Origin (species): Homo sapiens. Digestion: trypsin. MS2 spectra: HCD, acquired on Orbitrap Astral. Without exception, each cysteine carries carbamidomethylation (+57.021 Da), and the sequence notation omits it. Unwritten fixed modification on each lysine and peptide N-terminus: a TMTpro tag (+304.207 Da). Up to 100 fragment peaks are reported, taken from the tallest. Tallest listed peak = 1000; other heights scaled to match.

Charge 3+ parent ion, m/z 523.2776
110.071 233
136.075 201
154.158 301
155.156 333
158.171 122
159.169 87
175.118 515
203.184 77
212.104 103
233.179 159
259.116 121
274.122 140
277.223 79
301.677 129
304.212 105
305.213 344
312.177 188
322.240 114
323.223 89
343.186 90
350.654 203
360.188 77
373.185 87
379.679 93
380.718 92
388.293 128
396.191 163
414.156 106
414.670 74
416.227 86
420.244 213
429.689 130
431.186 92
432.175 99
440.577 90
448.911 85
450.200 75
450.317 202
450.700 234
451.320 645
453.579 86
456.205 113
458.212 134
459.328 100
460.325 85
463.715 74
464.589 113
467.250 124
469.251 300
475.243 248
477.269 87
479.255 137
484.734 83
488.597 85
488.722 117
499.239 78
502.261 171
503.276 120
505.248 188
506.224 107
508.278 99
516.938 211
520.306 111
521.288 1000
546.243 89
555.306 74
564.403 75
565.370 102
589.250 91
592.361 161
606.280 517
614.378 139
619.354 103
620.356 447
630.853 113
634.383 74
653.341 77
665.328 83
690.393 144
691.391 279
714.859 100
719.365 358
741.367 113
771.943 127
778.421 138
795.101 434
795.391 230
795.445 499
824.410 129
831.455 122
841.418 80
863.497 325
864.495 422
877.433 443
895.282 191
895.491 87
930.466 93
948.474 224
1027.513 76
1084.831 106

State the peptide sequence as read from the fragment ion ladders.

With m/z 523.2776 and charge 3+, the precursor has a neutral mass of 1566.811 Da.

y ladder from the C-terminus, baseline water + proton = 19.018:
y1 175.118: +156.100 = R
y2 312.177: +137.059 = H
y3 475.243: +163.066 = Y
y4 606.280: +131.037 = M
y5 719.365: +113.085 = L/I
y7 877.433: +158.068 = a gap, perhaps A + S, or G + T
y8 948.474: +71.041 = A
Last y -> MH+ (whole peptide): 619.34 = a gap, perhaps E + W, after taking off the terminal +304.21

In the b series, reading runs from the N-terminus and begins at a proton (1.007):
b1 420.244: +419.237 = D with the terminal +304.21
b2 521.288: +101.044 = T
b3 620.356: +99.068 = V
b4 691.391: +71.035 = A
b5 778.421: +87.030 = S

b 778.421 plus y 719.365 differs from the neutral mass plus two protons by 71.04 = A

The match is the peptide DTVASALMYHR. Its calculated mass is 1566.815 Da. The mass differences alone cannot distinguish L from I.

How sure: 0.99
Ion assignments:
110.07  imm(H)
136.08  imm(Y)
175.12  y1
305.21  cleaved tag
312.18  y2
360.19  y5^2
420.24  b1
458.21  y3-17
475.24  y3
503.28  b2-18
521.29  b2
589.25  y4-17
592.36  a3
606.28  y4
620.36  b3
691.39  b4
719.37  y5
778.42  b5
831.46  b6-18
877.43  y7
930.47  y8-18
948.47  y8